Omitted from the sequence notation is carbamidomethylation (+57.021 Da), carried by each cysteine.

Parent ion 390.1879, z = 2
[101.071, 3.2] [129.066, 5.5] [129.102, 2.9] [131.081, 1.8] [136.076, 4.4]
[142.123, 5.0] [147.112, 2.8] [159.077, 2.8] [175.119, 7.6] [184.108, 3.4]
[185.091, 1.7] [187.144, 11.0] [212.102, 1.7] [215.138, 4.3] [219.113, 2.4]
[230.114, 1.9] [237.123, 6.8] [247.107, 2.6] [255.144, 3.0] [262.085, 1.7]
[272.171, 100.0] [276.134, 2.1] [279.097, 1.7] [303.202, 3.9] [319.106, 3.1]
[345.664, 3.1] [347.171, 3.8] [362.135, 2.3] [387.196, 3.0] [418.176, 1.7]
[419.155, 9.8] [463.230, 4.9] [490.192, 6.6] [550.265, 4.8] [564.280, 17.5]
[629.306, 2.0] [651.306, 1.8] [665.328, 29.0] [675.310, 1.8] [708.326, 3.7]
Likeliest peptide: AGTYDPR
How sure: confident, 99%
Modifications: none
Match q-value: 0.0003
Source protein: Malate dehydrogenase (AXG93_4905s1040, A0A176VHL4)
Species: Marchantia polymorpha
Peak assignments:
272.171,y2
175.119,y1
490.192,b5-H2O
129.066,b2
550.265,y4
136.076,imm. Y
708.326,y6
101.071,a2
345.664,y6-H2O(2+)
255.144,y2-NH3
387.196,y3
159.077,int. GT
230.114,b3
651.306,y5
131.081,int. GT-CO
279.097,int. YD
212.102,b3-H2O
Likely co-fragmented peptide: ITTCGVK/2 at m/z 389.71, with y1 147.112, b2 215.138, y3 303.202, y4 463.230, y5 564.280, y6 665.328

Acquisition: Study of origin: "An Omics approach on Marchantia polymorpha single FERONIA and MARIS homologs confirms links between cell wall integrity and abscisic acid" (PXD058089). In terms of species, the sample is from Marchantia polymorpha. Digestion enzyme: trypsin. Mass spectrometer Q Exactive Plus, fragmentation HCD.